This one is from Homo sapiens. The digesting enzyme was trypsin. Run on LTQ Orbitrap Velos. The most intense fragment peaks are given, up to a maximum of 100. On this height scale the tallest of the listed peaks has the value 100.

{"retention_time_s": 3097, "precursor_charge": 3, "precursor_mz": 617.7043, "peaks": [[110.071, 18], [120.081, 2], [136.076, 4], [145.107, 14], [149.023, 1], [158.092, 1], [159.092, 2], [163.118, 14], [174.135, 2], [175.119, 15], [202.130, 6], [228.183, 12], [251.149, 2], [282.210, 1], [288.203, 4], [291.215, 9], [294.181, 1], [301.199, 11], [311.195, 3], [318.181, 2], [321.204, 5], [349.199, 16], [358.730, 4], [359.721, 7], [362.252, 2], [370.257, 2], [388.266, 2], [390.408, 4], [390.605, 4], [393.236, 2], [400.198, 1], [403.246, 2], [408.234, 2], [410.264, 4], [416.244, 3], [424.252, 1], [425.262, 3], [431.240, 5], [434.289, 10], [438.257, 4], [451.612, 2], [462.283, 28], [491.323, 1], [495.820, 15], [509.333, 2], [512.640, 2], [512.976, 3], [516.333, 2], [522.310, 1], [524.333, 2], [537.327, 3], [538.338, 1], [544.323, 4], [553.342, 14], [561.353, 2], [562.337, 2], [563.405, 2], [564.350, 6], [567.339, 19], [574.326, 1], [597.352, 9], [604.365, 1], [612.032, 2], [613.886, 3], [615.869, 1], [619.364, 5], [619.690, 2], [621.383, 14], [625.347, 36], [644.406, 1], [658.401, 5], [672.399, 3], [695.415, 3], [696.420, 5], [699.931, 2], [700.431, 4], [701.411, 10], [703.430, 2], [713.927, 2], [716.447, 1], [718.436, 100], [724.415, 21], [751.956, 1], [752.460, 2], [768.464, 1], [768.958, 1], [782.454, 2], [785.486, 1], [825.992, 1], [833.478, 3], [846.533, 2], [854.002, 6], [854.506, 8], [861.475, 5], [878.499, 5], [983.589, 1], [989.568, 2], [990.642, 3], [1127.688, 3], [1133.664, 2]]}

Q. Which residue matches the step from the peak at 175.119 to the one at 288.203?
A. Taking the difference yields 113.084, in agreement with leucine or isoleucine (L/I), residue mass 113.084.

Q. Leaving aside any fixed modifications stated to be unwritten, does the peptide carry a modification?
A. Yes: an iTRAQ 4-plex tag on the N-terminus and an iTRAQ 4-plex tag on K7.

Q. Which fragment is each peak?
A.
175.12  y_1 +R
288.20  y_2 +I
425.26  y_3 +H
524.33  y_4 +V
621.38  y_5 +P
311.20  y_5++
718.44  y_6 +P
359.72  y_6++
990.64  y_7 +K[iTRAQ4plex]
495.82  y_7++
1127.69  y_8 +H
564.35  y_8++
613.89  y_9++ +V
695.42  y_10++ +Y
751.96  y_11++ +I
202.13  b_1 +[iTRAQ4plex]-G
349.20  b_2 +F
462.28  b_3 +I
625.35  b_4 +Y
724.42  b_5 +V
861.48  b_6 +H
431.24  b_6++
1133.66  b_7 +K[iTRAQ4plex]
567.34  b_7++
615.87  b_8++ +P
713.93  b_10++ +PV
782.45  b_11++ +H
158.09  y_1-NH3
408.23  y_3-NH3
701.41  y_6-NH3
174.14  a_1
321.20  a_2
434.29  a_3
597.35  a_4
696.42  a_5
833.48  a_6
612.03  prec-NH3+++
251.15  int HI
294.18  int PPV
370.26  int K[iTRAQ4plex]P
400.20  int YVH
410.26  int HK[iTRAQ4plex]
509.33  int VHK[iTRAQ4plex]
544.32  int PPVHI
604.37  int HK[iTRAQ4plex]PP
672.40  int YVHK[iTRAQ4plex]
110.07  imm. H
120.08  imm. F
136.08  imm. Y
145.11  intact tag
752.46  y_11++ isotope

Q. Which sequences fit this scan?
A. [iTRAQ4plex]-GFIYVHK[iTRAQ4plex]PPVHIR [99%]